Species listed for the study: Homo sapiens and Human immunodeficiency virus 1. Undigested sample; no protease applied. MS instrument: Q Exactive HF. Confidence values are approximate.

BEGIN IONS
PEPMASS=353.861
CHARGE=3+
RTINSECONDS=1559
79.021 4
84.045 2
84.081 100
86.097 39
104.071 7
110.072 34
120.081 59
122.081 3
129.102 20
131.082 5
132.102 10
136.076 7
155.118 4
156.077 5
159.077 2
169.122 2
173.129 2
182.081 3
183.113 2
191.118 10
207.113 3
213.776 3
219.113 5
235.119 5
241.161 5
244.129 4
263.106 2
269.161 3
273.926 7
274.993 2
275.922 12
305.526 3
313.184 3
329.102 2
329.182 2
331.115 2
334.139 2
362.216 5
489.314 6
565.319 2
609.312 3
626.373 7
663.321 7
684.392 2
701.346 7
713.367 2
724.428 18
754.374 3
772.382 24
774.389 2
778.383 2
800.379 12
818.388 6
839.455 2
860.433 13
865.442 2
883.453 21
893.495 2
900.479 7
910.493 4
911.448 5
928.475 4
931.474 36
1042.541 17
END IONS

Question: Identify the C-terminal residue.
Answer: Leucine or isoleucine (L/I).

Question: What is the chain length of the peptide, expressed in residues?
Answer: Residue count: 9.

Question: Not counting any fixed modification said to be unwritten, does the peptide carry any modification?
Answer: None to report.

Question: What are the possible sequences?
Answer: KAFNRSSHL 85%; or KAFNRSSHI 15%

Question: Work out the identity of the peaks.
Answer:
  84.081 K-17 immonium
  120.081 F immonium
  86.097 L/I immonium
  931.474 y8
  110.072 H immonium
  860.433 y7
  132.102 y1
  900.479 a8
  911.448 b8-17
  928.475 b8
  269.161 y2
  183.113 b2-17
  713.367 y6
  774.389 b7-17

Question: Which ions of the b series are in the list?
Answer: b8.

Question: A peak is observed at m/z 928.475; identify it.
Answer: m/z 928.475 represents b8, namely the first 8 residues (KAFNRSSH), charge 1+.